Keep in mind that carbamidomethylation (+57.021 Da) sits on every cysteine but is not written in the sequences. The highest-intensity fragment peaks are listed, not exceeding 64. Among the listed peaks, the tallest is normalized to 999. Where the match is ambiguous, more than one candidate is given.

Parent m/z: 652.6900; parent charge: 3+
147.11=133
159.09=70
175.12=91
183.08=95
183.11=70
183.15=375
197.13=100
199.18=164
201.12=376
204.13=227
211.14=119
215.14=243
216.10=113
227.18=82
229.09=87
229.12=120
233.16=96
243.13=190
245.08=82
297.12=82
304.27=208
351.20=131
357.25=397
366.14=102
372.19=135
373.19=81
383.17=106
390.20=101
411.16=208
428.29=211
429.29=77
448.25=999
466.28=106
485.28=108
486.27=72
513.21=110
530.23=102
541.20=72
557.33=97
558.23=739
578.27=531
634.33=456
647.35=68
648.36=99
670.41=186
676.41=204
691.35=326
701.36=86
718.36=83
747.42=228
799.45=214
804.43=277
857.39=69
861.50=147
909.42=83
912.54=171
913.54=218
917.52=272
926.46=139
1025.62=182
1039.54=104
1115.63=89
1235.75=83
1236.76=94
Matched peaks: 175.12 y1 | 390.20 y3 | 578.27 y5 | 691.35 y6 | 804.43 y7 | 917.52 y8 | 229.12 b2 | 926.46 b9 | 1039.54 b10 | 373.19 y3-NH3 | 909.42 b9-NH3 | 201.12 a2
Best candidate: IDGVEALNNILLIGMTNR (fairly high)
Modifications: none; Calculated monoisotopic mass: 1955.0510 Da; Precursor mass error: -1.4 ppm; Explained intensity: 22%; Bonds covered: 8 of 17; Protein: Vesicle-fusing ATPase (TGGT1_318510, A0A125YPA5); Protein positions: 360-377; Neutral mass: 1955.048 Da; Order taken from the database: I1-D2, G3-N9, G14-M15, T16-N17
Apparently also in the isolation window: EIFISQPILLELEAPIK, charge 3, m/z 651.72; its peaks: 147.11 y1 | 243.13 b2 | 357.25 y3 | 557.33 y5 | 670.41 y6 | 799.45 y7 | 912.54 y8 | 1025.62 y9 | 1235.75 y11

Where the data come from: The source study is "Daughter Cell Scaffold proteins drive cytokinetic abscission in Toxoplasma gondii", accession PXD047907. The sample analysed here came from Toxoplasma gondii GT1. The study characterises Daughter Cell Scaffold proteins (DCS1, DCS2, PP2A-B2/DCS3) needed for cytokinetic abscission in Toxoplasma gondii tachyzoites. HA-tagged auxin-degradable strains and the parental Tir1 strain were used in anti-HA co-immunoprecipitations, with input and bound fractions analysed by mass spectrometry to find interacting partners. Sample details: material: tachyzoites. enzyme=trypsin. MS instrument: Q Exactive.